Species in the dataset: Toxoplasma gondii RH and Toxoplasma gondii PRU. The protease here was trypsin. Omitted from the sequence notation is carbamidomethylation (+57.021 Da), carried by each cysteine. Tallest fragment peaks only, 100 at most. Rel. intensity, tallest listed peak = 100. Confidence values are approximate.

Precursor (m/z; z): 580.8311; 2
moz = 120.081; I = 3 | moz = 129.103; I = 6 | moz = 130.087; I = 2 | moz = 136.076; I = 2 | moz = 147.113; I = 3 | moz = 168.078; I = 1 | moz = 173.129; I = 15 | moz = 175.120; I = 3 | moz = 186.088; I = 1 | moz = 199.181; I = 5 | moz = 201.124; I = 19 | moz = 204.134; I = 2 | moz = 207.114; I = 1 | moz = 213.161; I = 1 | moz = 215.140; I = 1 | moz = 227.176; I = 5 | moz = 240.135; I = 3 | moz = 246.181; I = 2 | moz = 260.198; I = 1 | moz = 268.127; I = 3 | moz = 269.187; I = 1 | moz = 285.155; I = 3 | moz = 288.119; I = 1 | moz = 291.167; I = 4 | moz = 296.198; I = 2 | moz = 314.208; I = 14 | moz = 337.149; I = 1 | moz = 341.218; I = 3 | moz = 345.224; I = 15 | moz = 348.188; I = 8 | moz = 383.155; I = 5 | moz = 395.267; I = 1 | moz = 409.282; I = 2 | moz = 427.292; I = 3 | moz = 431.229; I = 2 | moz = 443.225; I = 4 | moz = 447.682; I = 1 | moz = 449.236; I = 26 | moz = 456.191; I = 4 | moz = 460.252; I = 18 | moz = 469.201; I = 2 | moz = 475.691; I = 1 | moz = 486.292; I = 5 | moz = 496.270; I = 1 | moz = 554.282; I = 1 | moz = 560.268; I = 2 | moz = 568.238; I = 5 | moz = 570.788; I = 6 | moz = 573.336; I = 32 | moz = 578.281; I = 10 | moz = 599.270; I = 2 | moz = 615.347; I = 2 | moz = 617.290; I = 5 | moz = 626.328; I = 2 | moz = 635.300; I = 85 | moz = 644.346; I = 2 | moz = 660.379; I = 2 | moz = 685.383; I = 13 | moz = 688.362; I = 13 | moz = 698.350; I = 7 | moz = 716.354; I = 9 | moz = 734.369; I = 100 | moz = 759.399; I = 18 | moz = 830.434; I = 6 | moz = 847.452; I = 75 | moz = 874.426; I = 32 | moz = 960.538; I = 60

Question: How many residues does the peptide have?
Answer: Residue count: 12.

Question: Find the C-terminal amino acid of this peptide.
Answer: Lysine, K.

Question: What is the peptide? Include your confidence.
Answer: TVILVGETGSGK - very high, 99%

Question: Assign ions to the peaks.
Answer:
  734.369 y8
  635.300 y7
  847.452 y9
  960.538 y10
  449.236 y5
  201.124 b2
  173.129 a2
  314.208 b3
  578.281 y6
  716.354 y8-H2O
  348.188 y4
  830.434 y9-NH3
  129.103 y1-H2O
  199.181 internal-IL-CO
  617.290 y7-H2O
  227.176 internal-IL
  291.167 y3
  427.292 b4
  147.113 y1
  204.134 y2
  130.087 y1-NH3
  560.268 y6-H2O
  296.198 b3-H2O
  409.282 b4-H2O
  431.229 y5-H2O
  288.119 internal-GET
  213.161 internal-VI

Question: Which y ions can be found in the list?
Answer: y1, y2, y3, y4, y5, y6, y7, y8, y9 and y10.

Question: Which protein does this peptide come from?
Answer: RNA helicase (BN1205_022010, B6KK38, Toxoplasma gondii), residues 142 to 153.